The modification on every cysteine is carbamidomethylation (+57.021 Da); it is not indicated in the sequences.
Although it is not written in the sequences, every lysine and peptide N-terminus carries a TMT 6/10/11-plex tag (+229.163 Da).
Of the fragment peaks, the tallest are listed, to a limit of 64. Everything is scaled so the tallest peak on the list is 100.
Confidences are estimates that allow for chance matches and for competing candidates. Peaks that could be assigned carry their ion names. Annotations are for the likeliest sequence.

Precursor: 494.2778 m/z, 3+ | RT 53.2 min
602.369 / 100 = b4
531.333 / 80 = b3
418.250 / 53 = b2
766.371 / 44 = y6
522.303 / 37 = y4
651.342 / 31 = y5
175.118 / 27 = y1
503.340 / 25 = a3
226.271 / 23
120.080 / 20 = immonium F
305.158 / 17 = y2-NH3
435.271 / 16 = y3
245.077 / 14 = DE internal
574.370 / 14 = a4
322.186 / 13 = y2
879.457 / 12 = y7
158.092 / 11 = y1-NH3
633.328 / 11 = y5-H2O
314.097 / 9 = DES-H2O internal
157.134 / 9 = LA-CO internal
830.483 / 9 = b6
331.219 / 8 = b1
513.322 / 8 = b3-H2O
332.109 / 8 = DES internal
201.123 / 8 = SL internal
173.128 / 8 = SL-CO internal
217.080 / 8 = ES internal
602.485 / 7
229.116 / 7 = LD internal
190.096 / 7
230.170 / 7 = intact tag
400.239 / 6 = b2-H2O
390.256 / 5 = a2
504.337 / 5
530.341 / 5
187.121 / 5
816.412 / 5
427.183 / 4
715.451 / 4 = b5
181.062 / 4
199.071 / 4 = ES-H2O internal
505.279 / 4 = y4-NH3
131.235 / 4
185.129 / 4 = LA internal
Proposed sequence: TSLALDESLFR (very strong, 99%)
Molecular formula: C63[13C]4H110N15[15N]O21 | Monoisotopic mass: 1479.8136 Da | Bonds covered: 10 of 10 | Measured neutral mass: 1479.812 Da | Order taken from the database: none

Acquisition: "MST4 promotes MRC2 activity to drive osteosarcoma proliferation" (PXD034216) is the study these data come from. The specimen is from Homo sapiens. Recorded for this sample: strain: SaOS-2; material: osteosarcoma cells; tmt mix: MST4 overexpression and empty vector control, three replicates each. Protein cleavage by trypsin. MS instrument: Orbitrap Fusion | fragmentation: HCD.